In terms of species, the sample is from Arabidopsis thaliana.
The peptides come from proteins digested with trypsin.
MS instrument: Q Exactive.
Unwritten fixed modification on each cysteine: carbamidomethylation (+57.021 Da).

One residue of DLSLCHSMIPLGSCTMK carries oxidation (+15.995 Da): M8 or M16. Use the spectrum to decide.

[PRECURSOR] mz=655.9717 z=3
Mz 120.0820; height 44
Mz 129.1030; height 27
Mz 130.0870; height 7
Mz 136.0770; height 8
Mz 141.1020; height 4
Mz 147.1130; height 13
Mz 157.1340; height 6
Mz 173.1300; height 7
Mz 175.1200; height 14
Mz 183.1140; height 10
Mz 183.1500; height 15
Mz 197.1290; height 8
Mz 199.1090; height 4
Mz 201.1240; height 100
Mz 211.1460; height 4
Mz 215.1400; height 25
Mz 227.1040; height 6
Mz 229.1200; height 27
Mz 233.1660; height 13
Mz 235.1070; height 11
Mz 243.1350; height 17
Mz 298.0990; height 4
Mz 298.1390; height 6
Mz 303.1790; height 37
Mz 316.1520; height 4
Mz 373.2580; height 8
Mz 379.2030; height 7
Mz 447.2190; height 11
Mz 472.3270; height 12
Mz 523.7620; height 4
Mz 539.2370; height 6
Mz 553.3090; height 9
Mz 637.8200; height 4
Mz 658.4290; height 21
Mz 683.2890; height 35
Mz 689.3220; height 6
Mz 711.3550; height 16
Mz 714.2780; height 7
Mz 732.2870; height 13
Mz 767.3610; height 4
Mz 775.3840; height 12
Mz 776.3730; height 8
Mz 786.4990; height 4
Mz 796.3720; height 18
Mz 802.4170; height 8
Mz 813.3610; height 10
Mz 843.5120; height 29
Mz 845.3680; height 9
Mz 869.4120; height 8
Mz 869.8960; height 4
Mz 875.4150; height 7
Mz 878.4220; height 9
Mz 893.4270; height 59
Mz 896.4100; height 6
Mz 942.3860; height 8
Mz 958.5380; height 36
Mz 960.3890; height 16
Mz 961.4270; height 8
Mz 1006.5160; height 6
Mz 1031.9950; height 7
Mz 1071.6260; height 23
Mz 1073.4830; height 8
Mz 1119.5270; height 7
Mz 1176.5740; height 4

The modification sits at M8, so the peptide is DLSLCHSM[Oxidation]IPLGSCTMK. There is a fit between y6 at 683.2890, y7 at 796.3720 and y8 at 893.4270 and M8, and none between y6 at 683.2890, y7 at 796.3720 and y8 at 893.4270 and M16.

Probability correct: 0.99
Ion assignments: 129.1030 y1-H2O, 130.0870 y1-NH3, 147.1130 y1, 201.1240 a2, 229.1200 b2, 298.1390 b3-H2O, 316.1520 b3, 379.2030 y3, 447.2190 y8^2+, 539.2370 y4, 683.2890 y6, 689.3220 y12^2+, 796.3720 y7, 813.3610 b7, 875.4150 y8-H2O, 893.4270 y8, 942.3860 b8-H2O, 960.3890 b8, 1006.5160 y9, 1073.4830 b9, 1176.5740 y11-CH4SO